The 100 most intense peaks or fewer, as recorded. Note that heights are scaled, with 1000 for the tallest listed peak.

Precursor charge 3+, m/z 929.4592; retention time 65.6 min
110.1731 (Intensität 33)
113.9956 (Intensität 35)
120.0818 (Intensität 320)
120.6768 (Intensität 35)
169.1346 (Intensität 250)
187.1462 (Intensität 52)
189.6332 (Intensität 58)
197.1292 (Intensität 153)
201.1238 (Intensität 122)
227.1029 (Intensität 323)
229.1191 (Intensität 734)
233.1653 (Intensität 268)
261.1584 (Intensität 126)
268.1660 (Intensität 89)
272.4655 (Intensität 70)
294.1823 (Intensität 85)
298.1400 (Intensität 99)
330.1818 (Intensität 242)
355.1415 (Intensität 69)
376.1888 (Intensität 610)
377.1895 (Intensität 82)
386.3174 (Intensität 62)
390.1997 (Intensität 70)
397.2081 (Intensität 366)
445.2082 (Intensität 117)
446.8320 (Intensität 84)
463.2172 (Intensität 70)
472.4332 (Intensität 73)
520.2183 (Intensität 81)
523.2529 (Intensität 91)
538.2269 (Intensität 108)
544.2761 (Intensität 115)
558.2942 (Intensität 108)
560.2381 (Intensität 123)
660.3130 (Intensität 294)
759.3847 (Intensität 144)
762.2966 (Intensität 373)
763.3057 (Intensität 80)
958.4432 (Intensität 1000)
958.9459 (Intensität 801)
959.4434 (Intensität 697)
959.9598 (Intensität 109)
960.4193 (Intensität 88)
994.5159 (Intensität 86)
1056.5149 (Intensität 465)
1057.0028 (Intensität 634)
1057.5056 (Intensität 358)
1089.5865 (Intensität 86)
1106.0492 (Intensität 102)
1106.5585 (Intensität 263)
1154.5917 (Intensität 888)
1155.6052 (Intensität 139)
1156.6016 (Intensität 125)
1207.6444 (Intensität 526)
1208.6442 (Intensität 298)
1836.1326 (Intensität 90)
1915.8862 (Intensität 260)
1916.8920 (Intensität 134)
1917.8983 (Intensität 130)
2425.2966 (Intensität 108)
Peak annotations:
120.0818 → Imm-F
169.1346 → int. VP-CO
197.1292 → int. VP
201.1238 → a2
227.1029 → int. PE
229.1191 → b2
261.1584 → y2
294.1823 → int. PVP
376.1888 → b3
377.1895 → b3 iso1
445.2082 → int. PEFA
523.2529 → y4
558.2942 → b5-H2O
560.2381 → int. PEFAD
660.3130 → y5
759.3847 → y6
958.4432 → y17++
958.9459 → y17++ iso1
959.4434 → y17++ iso2
1056.5149 → y19++
1106.0492 → y20++
1106.5585 → y20++ iso1
1154.5917 → y10
1155.6052 → y10 iso1
1156.6016 → y10 iso2
1915.8862 → y17
1916.8920 → y17 iso1
1917.8983 → y17 iso2
Candidate: VEFISVPVPEFADSDPANIVHDFNK
Certainty: good, 90%
Calculated mass: 2785.3599 Da; From protein: Integral membrane protein 2B (ITM2B, Q9Y287); Residues: 127-151; Species: Homo sapiens; Neutral mass: 2785.356 Da; Residues the ladder does not order: V1-E2, I4-S5, P7-V8, P9-D15, P16-I19, D22-F23, N24-K25

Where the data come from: In terms of species, the sample is from Homo sapiens. The peptide ions were fragmented by HCD.